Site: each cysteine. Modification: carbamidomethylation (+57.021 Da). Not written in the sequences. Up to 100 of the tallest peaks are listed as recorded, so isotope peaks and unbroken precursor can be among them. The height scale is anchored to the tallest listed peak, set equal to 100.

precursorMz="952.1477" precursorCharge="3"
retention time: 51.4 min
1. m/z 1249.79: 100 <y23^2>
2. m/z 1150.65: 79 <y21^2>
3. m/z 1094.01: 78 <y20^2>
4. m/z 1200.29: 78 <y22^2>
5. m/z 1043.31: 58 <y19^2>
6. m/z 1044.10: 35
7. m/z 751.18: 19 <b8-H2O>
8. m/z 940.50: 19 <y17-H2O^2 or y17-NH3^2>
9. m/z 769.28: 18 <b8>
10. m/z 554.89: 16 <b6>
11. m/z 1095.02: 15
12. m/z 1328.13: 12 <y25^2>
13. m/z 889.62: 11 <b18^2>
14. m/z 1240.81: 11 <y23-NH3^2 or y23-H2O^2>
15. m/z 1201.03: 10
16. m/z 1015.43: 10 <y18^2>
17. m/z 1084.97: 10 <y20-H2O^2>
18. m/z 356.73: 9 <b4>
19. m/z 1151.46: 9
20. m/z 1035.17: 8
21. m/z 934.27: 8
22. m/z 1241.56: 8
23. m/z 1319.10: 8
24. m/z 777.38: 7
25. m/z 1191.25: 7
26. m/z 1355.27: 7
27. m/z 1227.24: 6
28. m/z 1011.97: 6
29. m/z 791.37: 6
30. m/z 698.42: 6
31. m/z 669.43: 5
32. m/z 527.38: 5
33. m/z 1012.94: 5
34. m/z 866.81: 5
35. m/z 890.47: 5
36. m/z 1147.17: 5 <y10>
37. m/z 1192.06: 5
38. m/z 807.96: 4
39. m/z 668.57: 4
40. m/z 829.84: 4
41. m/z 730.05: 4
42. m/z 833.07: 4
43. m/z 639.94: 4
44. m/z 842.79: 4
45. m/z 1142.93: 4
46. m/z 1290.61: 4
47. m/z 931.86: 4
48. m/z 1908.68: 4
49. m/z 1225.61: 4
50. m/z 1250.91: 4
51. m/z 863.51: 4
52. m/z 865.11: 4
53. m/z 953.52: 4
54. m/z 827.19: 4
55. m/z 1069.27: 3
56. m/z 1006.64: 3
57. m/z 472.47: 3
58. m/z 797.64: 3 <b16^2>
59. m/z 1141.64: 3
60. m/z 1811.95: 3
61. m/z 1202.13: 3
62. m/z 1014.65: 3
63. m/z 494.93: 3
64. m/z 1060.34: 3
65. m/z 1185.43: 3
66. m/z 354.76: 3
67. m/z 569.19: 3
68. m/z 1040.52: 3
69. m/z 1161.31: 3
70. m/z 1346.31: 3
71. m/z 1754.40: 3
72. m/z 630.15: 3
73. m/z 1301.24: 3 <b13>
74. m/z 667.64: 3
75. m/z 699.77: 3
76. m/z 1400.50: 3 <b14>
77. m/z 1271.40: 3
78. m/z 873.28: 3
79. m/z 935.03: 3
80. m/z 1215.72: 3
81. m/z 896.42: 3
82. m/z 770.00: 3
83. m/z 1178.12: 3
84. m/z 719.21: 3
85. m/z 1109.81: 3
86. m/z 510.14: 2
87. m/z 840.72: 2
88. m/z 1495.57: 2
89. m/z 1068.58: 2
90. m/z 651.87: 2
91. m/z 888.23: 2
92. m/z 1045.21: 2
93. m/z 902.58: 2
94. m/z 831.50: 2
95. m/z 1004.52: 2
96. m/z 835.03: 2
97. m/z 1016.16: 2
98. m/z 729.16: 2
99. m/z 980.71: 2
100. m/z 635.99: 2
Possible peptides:
1. AEGVVVLTGMNTEVGHIANMLQNAEEK, probability 0.99
Modified residues: none | Molecular formula: C120H200N34O42S2 | Mass error: +7.4 ppm | Intensity explained: 60% | Bond coverage: 12 of 26

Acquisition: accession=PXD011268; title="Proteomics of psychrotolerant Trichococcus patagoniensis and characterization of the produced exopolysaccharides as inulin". The sample comes from Trichococcus patagoniensis. Recorded for this sample: strain: DSM 18806T; material: cells; treatment: growth at 0 °C; extract: French press lysate, in-gel tryptic digest; fraction: gel slice b. Protein cleavage by trypsin. Fragmentation by CID; spectra measured on LTQ Orbitrap. Fragments were measured at unit resolution, so match them within 0.5 m/z.